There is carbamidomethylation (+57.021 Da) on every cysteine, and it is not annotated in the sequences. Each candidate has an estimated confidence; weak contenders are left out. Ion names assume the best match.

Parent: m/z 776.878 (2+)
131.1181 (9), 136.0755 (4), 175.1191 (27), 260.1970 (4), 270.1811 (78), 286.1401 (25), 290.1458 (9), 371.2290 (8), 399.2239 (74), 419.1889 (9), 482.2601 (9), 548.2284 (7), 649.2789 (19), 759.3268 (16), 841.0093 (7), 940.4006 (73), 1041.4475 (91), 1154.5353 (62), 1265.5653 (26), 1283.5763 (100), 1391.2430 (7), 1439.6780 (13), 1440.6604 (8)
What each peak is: y1+ (175.1191) | y2+ (290.1458) | y3+ (419.1889) | y4+ (548.2284) | y5+ (649.2789) | y7+ (940.4006) | y8+ (1041.4475) | y9+ (1154.5353) | y10+ (1283.5763) | y11+ (1439.6780) | b2+ (270.1811) | b3+ (399.2239) | y6-H2O+ (759.3268) | y10-H2O+ (1265.5653) | a3+ (371.2290) | internal K(+27.99)E (286.1401) | Imm-Y (136.0755)
Best match: IK(+27.99)ELTYQTEEDR (80%); else (+27.99)-IKELTYQTEEDR (5%)
Species: Mus musculus | Neutral mass: 1551.741 Da

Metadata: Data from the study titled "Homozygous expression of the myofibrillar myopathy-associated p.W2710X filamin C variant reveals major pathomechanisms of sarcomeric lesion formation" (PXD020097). Origin (species): Mus musculus. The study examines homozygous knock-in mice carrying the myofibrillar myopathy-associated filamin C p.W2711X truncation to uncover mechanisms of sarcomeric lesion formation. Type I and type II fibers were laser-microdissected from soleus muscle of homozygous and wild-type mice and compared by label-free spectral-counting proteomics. Enzyme used for proteolysis: trypsin. Spectra were acquired on Q Exactive.